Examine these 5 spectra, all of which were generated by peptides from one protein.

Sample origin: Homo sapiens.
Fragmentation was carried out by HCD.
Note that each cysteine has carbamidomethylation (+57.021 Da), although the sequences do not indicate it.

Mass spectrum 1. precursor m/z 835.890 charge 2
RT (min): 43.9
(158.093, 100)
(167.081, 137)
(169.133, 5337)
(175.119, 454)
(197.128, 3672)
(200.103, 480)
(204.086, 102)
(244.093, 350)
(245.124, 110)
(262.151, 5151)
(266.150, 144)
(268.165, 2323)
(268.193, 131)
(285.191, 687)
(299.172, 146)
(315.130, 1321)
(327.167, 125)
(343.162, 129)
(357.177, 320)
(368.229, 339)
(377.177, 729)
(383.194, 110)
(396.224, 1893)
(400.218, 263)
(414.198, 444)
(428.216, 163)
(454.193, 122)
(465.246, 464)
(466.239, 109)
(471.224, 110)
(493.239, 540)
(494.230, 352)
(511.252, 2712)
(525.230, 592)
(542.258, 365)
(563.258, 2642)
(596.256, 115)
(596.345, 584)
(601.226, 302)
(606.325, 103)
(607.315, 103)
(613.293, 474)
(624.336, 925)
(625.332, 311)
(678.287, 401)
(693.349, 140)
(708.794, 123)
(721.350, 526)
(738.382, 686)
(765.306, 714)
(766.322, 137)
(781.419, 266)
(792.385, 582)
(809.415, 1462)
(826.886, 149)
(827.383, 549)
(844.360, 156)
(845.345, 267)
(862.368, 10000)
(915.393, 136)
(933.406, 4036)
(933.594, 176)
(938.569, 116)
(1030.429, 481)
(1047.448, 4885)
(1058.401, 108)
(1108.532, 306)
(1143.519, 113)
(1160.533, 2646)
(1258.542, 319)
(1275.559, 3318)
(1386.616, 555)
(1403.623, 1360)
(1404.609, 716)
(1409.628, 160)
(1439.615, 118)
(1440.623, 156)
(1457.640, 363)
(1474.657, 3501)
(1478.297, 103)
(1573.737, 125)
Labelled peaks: 175.119 = y1 +R, 262.151 = y2 +S, 377.177 = y3 +D, 563.258 = y4 +W, 678.287 = y5 +D, 862.368 = y7 +PS, 933.406 = y8 +A, 1047.448 = y9 +N, 1160.533 = y10 +L, 1275.559 = y11 +D, 1403.623 = y12 +Q, 1474.657 = y13 +A, 1573.737 = y14 +V, 197.128 = b2 +PV, 268.165 = b3 +A, 396.224 = b4 +Q, 511.252 = b5 +D, 624.336 = b6 +L, 738.382 = b7 +N, 809.415 = b8 +A, 1108.532 = b11 +PSD, 1409.628 = b13 +WD, 158.093 = y1-NH3, 245.124 = y2-NH3, 844.360 = y7-H2O, 845.345 = y7-NH3, 915.393 = y8-H2O, 1030.429 = y9-NH3, 1258.542 = y11-NH3, 1457.640 = y13-NH3, 493.239 = b5-H2O, 606.325 = b6-H2O, 607.315 = b6-NH3, 721.350 = b7-NH3, 792.385 = b8-NH3, 169.133 = a2, 368.229 = a4, 781.419 = a8, 826.886 = prec-H2O^2+, 827.383 = prec-NH3^2+, 200.103 = int. AQ, 244.093 = int. QD, 299.172 = int. VAQ, 315.130 = int. AQD, 343.162 = int. DLN, 357.177 = int. QDL, 414.198 = int. VAQD, 428.216 = int. AQDL, 601.226 = int. PSDWD
Putative IDs:
1. PVAQDLNAPSDWDSR (99%)

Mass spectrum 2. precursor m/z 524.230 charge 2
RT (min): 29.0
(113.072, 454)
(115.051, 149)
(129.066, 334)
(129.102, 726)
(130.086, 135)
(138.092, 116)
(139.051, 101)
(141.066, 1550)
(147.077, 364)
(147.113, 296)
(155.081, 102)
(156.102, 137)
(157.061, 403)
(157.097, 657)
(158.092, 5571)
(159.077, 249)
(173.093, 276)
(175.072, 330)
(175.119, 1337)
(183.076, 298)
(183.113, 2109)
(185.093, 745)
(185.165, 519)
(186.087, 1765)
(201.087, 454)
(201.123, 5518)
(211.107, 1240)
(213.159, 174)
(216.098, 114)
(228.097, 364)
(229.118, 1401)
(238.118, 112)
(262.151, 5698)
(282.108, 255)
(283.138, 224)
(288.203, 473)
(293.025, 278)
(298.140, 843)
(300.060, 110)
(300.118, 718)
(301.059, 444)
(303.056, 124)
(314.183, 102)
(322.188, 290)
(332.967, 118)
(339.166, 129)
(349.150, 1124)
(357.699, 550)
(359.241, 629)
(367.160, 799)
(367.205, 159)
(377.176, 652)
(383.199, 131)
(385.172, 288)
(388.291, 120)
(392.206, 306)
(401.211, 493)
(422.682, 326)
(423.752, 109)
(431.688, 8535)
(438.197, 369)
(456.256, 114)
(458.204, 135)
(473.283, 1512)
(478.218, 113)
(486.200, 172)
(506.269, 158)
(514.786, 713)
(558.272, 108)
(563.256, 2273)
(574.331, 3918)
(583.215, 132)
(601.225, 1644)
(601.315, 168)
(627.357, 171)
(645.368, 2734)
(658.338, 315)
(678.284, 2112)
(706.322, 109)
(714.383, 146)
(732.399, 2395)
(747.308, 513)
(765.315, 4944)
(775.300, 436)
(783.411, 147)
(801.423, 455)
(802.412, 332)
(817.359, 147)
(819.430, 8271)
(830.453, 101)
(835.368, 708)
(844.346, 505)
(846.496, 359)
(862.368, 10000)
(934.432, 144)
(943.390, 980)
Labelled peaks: 175.119 = y1 +R, 262.151 = y2 +S, 377.176 = y3 +D, 563.256 = y4 +W, 678.284 = y5 +D, 765.315 = y6 +S, 862.368 = y7 +P, 431.688 = y7^2+, 186.087 = b2 +NA, 283.138 = b3 +P, 747.308 = y6-H2O, 422.682 = y7-H2O^2+, 458.204 = y8-H2O^2+, 158.092 = a2, 157.097 = int. PS-CO, 185.093 = int. PS, 282.108 = int. PSD-H2O, 300.118 = int. PSD, 486.200 = int. PSDW, 601.225 = int. PSDWD
Putative IDs:
1. NAPSDWDSR (99%)

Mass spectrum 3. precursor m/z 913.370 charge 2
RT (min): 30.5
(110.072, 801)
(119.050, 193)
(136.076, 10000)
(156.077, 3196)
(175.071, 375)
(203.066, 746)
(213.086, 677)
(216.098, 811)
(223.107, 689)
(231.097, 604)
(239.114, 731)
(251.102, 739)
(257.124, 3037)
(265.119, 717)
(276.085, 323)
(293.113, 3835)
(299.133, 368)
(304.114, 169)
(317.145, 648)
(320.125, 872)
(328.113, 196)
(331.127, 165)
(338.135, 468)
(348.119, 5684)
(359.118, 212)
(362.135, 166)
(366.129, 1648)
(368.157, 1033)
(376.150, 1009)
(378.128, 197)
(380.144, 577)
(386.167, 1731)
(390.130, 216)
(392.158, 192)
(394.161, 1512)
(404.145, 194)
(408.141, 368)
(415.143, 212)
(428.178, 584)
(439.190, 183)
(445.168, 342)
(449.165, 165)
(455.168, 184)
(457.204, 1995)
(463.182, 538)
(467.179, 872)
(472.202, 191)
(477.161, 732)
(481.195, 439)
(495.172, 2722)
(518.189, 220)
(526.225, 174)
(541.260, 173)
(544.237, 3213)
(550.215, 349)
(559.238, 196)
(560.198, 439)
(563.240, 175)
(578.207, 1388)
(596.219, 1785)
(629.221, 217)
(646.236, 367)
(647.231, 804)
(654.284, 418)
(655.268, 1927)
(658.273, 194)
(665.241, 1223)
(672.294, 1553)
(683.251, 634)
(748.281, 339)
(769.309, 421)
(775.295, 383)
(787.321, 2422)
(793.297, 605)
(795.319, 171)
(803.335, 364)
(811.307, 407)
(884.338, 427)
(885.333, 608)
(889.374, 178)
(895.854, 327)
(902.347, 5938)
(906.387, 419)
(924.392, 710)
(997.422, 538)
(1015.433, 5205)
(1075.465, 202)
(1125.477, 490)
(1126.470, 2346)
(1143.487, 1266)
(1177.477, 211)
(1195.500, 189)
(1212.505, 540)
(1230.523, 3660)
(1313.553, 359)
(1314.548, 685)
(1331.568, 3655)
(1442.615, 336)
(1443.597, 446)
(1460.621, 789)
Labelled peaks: 156.077 = y1 +H, 257.124 = y2 +T, 386.167 = y3 +E, 457.204 = y4 +A, 544.237 = y5 +S, 672.294 = y6 +Q, 787.321 = y7 +D, 902.347 = y8 +D, 1015.433 = y9 +L, 1143.487 = y10 +Q, 1230.523 = y11 +S, 1331.568 = y12 +T, 1460.621 = y13 +E, 203.066 = b2 +DS, 366.129 = b3 +Y, 495.172 = b4 +E, 596.219 = b5 +T, 683.251 = b6 +S, 811.307 = b7 +Q, 924.392 = b8 +L, 239.114 = y2-H2O, 368.157 = y3-H2O, 439.190 = y4-H2O, 526.225 = y5-H2O, 654.284 = y6-H2O, 655.268 = y6-NH3, 769.309 = y7-H2O, 884.338 = y8-H2O, 997.422 = y9-H2O, 1125.477 = y10-H2O, 1126.470 = y10-NH3, 563.240 = y10-H2O^2+, 1212.505 = y11-H2O, 1313.553 = y12-H2O, 1314.548 = y12-NH3, 1443.597 = y13-NH3, 803.335 = y14-H2O^2+, 348.119 = b3-H2O, 477.161 = b4-H2O, 578.207 = b5-H2O, 665.241 = b6-H2O, 793.297 = b7-H2O, 906.387 = b8-H2O, 175.071 = a2, 338.135 = a3, 467.179 = a4, 213.086 = int. ET-H2O, 216.098 = int. SQ, 223.107 = int. SY-CO, 231.097 = int. ET, 251.102 = int. SY, 265.119 = int. YE-CO, 293.113 = int. YE, 299.133 = int. TSQ-H2O, 317.145 = int. TSQ, 331.127 = int. DQS, 359.118 = int. DDQ, 362.135 = int. SYE-H2O, 376.150 = int. YET-H2O, 380.144 = int. SYE, 394.161 = int. YET, 472.202 = int. QLDD, 481.195 = int. SYET, 110.072 = imm H, 136.076 = imm Y
Putative IDs:
1. DSYETSQLDDQSAETH (99%)

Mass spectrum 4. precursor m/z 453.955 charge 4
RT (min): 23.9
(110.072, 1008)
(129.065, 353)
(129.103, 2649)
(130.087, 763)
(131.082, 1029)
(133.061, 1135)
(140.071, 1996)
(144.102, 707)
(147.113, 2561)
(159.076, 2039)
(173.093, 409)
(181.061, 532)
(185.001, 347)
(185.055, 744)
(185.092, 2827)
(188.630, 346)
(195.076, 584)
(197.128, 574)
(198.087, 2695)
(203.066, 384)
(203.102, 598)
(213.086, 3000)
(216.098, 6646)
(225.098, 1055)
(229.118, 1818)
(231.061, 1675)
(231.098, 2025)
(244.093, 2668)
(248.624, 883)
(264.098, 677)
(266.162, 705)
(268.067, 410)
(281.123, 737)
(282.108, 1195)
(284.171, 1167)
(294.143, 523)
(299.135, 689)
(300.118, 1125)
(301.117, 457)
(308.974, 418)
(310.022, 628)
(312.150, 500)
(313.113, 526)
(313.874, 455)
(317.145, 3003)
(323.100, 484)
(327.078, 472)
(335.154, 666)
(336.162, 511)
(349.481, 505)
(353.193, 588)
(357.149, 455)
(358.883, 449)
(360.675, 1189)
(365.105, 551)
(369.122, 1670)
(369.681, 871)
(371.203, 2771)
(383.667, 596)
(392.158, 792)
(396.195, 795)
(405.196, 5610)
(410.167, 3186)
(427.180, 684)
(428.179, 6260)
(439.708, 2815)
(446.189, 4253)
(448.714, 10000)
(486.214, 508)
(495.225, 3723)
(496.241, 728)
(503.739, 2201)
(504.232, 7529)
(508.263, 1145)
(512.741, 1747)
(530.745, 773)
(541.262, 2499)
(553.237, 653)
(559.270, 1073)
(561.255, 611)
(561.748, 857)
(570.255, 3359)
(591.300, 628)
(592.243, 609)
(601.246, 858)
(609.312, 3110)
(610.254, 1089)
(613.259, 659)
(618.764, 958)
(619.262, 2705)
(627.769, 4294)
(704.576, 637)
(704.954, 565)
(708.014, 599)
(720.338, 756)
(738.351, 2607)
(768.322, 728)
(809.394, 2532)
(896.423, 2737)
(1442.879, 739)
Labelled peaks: 147.113 = y1 +K, 284.171 = y2 +H, 371.203 = y3 +S, 508.263 = y4 +H, 609.312 = y5 +T, 738.351 = y6 +E, 369.681 = y6^2+, 809.394 = y7 +A, 405.196 = y7^2+, 896.423 = y8 +S, 448.714 = y8^2+, 512.741 = y9^2+ +Q, 570.255 = y10^2+ +D, 627.769 = y11^2+ +D, 231.098 = b2 +ET, 446.189 = b4 +SQ, 559.270 = b5 +L, 129.103 = y1-H2O, 130.087 = y1-NH3, 266.162 = y2-H2O, 353.193 = y3-H2O, 591.300 = y5-H2O, 720.338 = y6-H2O, 360.675 = y6-H2O^2+, 396.195 = y7-H2O^2+, 439.708 = y8-H2O^2+, 503.739 = y9-H2O^2+, 504.232 = y9-NH3^2+, 561.255 = y10-H2O^2+, 561.748 = y10-NH3^2+, 618.764 = y11-H2O^2+, 619.262 = y11-NH3^2+, 213.086 = b2-H2O, 300.118 = b3-H2O, 428.179 = b4-H2O, 541.262 = b5-H2O, 203.102 = a2, 131.082 = int. SA-CO, 159.076 = int. SA, 198.087 = int. SQ-H2O, 203.066 = int. DD-CO, 216.098 = int. SQ, 225.098 = int. HS, 229.118 = int. LD, 231.061 = int. DD, 244.093 = int. DQ, 299.135 = int. TSQ-H2O, 317.145 = int. TSQ, 110.072 = imm H
Putative IDs:
1. ETSQLDDQSAETHSHK (99%)

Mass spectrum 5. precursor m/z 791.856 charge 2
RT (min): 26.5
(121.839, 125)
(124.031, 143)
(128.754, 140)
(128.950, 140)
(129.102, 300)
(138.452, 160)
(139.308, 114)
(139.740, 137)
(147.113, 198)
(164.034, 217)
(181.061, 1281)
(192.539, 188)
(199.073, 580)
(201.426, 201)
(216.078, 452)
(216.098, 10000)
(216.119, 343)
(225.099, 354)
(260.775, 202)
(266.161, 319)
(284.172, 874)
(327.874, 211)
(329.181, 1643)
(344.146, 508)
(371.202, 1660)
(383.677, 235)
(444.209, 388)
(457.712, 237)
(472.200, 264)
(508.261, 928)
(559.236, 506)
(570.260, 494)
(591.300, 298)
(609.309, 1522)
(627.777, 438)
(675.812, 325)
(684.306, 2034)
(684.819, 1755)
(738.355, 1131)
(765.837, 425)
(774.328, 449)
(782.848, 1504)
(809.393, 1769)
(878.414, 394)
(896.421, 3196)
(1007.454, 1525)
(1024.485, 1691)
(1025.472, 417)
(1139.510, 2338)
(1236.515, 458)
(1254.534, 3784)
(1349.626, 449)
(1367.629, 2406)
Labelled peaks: 147.113 = y1 +K, 284.172 = y2 +H, 371.202 = y3 +S, 508.261 = y4 +H, 609.309 = y5 +T, 738.355 = y6 +E, 809.393 = y7 +A, 896.421 = y8 +S, 1024.485 = y9 +Q, 1139.510 = y10 +D, 570.260 = y10^2+, 1254.534 = y11 +D, 627.777 = y11^2+, 1367.629 = y12 +L, 684.306 = y12^2+, 216.098 = b2 +SQ, 329.181 = b3 +L, 444.209 = b4 +D, 559.236 = b5 +D, 774.328 = b7 +QS, 129.102 = y1-H2O, 266.161 = y2-H2O, 591.300 = y5-H2O, 878.414 = y8-H2O, 1007.454 = y9-NH3, 1236.515 = y11-H2O, 1349.626 = y12-H2O, 675.812 = y12-NH3^2+, 199.073 = b2-NH3, 782.848 = prec-H2O^2+, 225.099 = int. HS, 344.146 = int. LDD
Putative IDs:
1. SQLDDQSAETHSHK (99%)

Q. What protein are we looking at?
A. Osteopontin (SPP1, P10451).

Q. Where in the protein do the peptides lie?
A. PVAQDLNAPSDWDSR (206-220), NAPSDWDSR (212-220), DSYETSQLDDQSAETH (223-238), ETSQLDDQSAETHSHK (226-241), SQLDDQSAETHSHK (228-241).

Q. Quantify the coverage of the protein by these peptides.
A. covered=34; length=314 residues; coverage=11%